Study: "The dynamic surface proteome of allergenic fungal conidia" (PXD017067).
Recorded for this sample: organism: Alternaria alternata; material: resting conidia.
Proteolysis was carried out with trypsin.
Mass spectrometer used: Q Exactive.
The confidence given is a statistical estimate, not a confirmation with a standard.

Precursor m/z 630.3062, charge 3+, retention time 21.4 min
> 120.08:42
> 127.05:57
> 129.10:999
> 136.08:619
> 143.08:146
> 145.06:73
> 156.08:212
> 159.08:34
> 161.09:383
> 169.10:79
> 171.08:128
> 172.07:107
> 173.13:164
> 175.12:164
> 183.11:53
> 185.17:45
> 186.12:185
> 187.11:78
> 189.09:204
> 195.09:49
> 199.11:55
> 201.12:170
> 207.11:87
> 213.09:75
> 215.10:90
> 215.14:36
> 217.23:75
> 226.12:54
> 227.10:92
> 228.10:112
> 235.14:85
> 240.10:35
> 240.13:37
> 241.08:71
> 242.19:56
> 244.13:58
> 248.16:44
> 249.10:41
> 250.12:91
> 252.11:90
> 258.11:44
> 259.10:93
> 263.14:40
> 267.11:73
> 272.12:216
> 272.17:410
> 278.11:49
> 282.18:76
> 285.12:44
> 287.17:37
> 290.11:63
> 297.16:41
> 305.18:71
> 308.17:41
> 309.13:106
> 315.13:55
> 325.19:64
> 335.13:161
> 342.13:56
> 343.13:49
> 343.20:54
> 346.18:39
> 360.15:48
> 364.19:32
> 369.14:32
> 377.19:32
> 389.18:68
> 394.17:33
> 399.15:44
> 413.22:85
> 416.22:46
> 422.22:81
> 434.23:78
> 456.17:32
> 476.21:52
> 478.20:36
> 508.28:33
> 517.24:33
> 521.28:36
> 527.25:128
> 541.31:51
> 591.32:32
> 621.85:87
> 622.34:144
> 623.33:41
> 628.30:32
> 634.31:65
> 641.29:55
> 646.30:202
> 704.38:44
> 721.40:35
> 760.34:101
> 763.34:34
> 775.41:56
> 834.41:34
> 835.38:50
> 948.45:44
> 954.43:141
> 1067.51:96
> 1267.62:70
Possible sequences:
1) TSGNYVTVIGHNPDEGKT (high, 99%)
Elemental formula: C80H125N23O30; Mass error: +0.3 ppm; Intensity explained: 34%; Observed mass: 1887.897 Da; Order not fixed by the main ion series: T1-S2, G3-N4, Y5-V6, T7-V8, G10-H11, P13-D14, K17-T18
Matched peaks:
| m/z | ion |
|---|---|
| 248.16 | y2 |
| 305.18 | y3 |
| 434.23 | y4 |
| 646.30 | y6 |
| 760.34 | y7 |
| 954.43 | y9 |
| 1067.51 | y10 |
| 1267.62 | y12 |
| 189.09 | b2 |
| 360.15 | b4 |
| 287.17 | y3-H2O |
| 416.22 | y4-H2O |
| 628.30 | y6-H2O |
| 171.08 | b2-H2O |
| 228.10 | b3-H2O |
| 343.13 | b4-NH3 |
| 161.09 | a2 |
| 259.10 | int(SGN) |
| 308.17 | int(IGH) |
| 309.13 | int(GHN) |
| 335.13 | int(GNY) |
| 342.13 | int(PDE) |
| 346.18 | int(YVT-H2O) |
| 364.19 | int(YVT) |
| 399.15 | int(PDEG) |
| 456.17 | int(NPDE) |
| 527.25 | int(PDEGK) |
| 136.08 | imm. Y |